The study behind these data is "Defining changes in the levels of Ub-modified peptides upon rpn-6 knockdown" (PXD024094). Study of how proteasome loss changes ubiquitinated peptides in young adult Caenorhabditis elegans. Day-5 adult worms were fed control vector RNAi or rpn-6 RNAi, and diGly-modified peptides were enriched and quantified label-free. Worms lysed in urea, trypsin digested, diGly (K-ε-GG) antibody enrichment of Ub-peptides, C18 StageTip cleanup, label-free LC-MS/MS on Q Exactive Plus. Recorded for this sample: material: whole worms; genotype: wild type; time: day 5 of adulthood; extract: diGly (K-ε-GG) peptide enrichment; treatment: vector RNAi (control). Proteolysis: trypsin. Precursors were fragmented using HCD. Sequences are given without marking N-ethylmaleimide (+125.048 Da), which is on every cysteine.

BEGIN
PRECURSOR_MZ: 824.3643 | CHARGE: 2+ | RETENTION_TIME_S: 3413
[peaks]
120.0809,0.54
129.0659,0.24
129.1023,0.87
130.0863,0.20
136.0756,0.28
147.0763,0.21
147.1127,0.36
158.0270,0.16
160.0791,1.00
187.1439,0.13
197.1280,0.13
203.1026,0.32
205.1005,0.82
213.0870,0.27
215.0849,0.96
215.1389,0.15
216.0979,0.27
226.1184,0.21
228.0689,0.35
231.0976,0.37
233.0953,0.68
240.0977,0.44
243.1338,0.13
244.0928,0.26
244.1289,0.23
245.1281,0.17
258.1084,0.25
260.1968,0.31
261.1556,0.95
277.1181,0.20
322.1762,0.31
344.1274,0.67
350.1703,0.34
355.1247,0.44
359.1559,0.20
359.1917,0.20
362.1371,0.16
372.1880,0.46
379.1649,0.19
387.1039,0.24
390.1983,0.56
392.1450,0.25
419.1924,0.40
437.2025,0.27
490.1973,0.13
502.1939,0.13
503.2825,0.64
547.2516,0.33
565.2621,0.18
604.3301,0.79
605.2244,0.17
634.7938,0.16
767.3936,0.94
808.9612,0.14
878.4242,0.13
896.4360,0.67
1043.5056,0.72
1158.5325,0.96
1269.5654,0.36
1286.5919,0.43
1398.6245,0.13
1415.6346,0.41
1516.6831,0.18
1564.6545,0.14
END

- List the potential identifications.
  #1 MTEQDFEYTLENK - high, 99%

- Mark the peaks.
  1158.53 y_9; 215.08 b_2-H2O; 261.16 y_2; 767.39 y_6; 129.10 y_1-H2O; 205.10 a_2; 604.33 y_5; 1043.51 y_8; 233.10 b_2; 896.44 y_7; 344.13 b_3-H2O; 503.28 y_4; 390.20 y_3; 120.08 Imm-F; 372.19 y_3-H2O; 240.10 EQ-H2O internal; 1286.59 y_10; 1415.63 y_11; 231.10 TE internal; 147.11 y_1; 1269.57 y_10-NH3; 203.10 TE-CO internal; 136.08 Imm-Y; 213.09 TE-H2O internal; 216.10 QD-CO internal; 244.09 QD internal; 392.15 DFE internal; 258.11 EQ internal; 244.13 y_2-NH3; 277.12 FE internal; 359.16 TEQ internal; 130.09 y_1-NH3; 1516.68 y_12; 605.22 b_5; 634.79 y_10-H2O^2; 362.14 b_3; 215.14 TL internal; 187.14 TL-CO internal; 197.13 TL-H2O internal; 490.20 b_4; 243.13 LE internal; 878.42 y_7-H2O